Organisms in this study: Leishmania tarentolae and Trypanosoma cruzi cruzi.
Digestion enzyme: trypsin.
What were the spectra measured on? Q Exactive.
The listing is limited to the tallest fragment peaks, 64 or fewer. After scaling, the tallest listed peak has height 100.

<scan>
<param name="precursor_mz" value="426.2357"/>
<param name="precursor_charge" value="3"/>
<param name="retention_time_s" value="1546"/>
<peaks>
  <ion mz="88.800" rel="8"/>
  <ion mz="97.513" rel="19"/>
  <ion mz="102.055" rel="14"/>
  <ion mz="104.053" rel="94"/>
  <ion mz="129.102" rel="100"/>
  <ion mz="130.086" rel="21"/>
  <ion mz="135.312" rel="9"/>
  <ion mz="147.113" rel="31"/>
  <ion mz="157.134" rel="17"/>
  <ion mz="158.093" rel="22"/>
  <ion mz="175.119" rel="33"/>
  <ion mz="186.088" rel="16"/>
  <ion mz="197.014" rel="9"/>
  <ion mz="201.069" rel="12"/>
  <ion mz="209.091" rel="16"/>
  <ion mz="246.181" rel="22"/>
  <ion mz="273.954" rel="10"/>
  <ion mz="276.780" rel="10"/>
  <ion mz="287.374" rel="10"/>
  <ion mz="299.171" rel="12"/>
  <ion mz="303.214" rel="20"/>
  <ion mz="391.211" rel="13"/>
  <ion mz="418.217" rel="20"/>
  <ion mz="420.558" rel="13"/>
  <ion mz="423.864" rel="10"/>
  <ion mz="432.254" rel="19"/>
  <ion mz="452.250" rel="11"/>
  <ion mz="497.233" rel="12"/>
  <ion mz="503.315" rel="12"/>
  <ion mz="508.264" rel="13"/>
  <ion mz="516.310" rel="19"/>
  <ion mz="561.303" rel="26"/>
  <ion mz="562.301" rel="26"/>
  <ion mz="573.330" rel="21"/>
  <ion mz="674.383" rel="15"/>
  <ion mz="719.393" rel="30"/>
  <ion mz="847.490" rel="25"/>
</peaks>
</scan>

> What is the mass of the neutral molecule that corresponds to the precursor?
The value is 1275.685 Da, the product of (m/z − 1.00728) and 3.

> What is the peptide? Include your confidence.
{"MNAIKSEKEVK": 0.99}

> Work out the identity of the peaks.
147.113 y1
246.181 y2
503.315 y4
719.393 y6
847.490 y7
516.310 y9²⁺
573.330 y10²⁺
129.102 y1-H2O
130.086 y1-NH3
420.558 p-NH3³⁺
299.171 int. NAI
102.055 E immonium
104.053 M immonium

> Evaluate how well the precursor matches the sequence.
The expected m/z is 426.2358, making the error -0.3 ppm.